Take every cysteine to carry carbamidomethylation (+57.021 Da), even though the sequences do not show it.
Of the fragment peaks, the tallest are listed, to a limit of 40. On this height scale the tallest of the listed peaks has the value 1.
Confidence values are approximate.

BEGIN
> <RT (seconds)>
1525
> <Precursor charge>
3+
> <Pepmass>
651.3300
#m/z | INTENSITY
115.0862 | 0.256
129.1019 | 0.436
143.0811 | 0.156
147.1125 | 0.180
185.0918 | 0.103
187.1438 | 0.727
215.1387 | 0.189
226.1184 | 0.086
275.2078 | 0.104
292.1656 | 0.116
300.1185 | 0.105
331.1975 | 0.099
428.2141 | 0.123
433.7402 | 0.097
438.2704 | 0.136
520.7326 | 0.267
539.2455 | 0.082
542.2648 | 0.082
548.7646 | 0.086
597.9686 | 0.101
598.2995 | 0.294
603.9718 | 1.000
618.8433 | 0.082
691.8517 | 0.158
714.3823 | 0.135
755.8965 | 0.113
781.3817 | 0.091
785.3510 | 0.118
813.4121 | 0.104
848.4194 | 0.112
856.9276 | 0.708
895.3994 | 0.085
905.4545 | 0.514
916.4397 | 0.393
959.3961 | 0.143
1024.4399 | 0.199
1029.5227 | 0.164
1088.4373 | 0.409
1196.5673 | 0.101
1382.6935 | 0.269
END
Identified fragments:
147.1125  y1 +K
275.2078  y2 +K
438.2704  y3 +Y
714.3823  y5 +FE
916.4397  y7 +SD
1029.5227  y8 +L
1382.6935  y11 +PQQ
691.8517  y11++
755.8965  y12++ +K
813.4121  y13++ +D
856.9276  y14++ +S
905.4545  y15++ +P
603.9718  y15+++
143.0811  b2 +AA
129.1019  y1-H2O
848.4194  y14-NH3++
115.0862  a2
185.0918  PS internal
226.1184  PQ internal
292.1656  YK internal
300.1185  PSD internal
428.2141  PSDK internal
Top candidate: AAPSDKPQQLSDFEYKK
How sure: firm
Elemental formula: C87H134N22O29
Precursor error: -0.3 ppm
Backbone bonds with an ion: 11 of 16
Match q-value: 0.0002
Peptide ends: one end was not made by the enzyme

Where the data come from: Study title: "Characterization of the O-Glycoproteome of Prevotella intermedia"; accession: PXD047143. The sample was taken from Prevotella intermedia ATCC 25611 = DSM 20706. Conditions of this sample: strain: ATCC 25611. Cleavage enzyme: trypsin. The instrument used was Orbitrap Fusion Lumos.